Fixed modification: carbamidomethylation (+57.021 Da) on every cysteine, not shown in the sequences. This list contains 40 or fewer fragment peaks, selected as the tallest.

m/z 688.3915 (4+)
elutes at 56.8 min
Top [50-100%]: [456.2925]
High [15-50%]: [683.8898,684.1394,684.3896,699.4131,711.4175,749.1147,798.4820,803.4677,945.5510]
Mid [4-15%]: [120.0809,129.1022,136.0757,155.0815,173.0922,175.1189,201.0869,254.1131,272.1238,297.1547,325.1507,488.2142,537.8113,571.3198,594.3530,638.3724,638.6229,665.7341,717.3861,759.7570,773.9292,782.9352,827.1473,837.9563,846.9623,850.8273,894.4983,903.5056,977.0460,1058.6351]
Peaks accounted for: 175.1189 y1 +R; 456.2925 y4 +PAL; 571.3198 y5 +D; 699.4131 y6 +K; 798.4820 y7 +V; 945.5510 y8 +F; 1058.6351 y9 +L; 665.7341 y18^3; 711.4175 y19^3 +H; 749.1147 y20^3 +L; 803.4677 y21^3 +Y; 827.1473 y22^3 +A; 850.8273 y23^3 +A; 638.3724 y23^4; 201.0869 b2 +EA; 272.1238 b3 +A; 782.9352 b15^2; 846.9623 b16^2 +Q; 903.5056 b17^2 +L; 977.0460 b18^2 +F; 254.1131 b3-18; 325.1507 b4-18; 488.2142 b5-18; 717.3861 b14-18^2; 773.9292 b15-18^2; 837.9563 b16-18^2; 894.4983 b17-18^2; 173.0922 a2; 683.8898 parent-18^4; 684.1394 parent-17^4; 120.0809 F immonium; 136.0757 Y immonium; 638.6229 y23^4 isotope; 684.3896 parent-17^4 isotope
Call: EAAAYLHGRLQALGLQLFVKDPALR (99%)
Formula: C126H204N36O33 | Precursor mass error: -0.8 ppm | Explained intensity: 93% | Bond coverage: 14 of 24 | Precursor neutral mass: 2749.537 Da

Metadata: Source organism: Homo sapiens. Peptides were produced with trypsin as the protease. Fragmentation technique: HCD.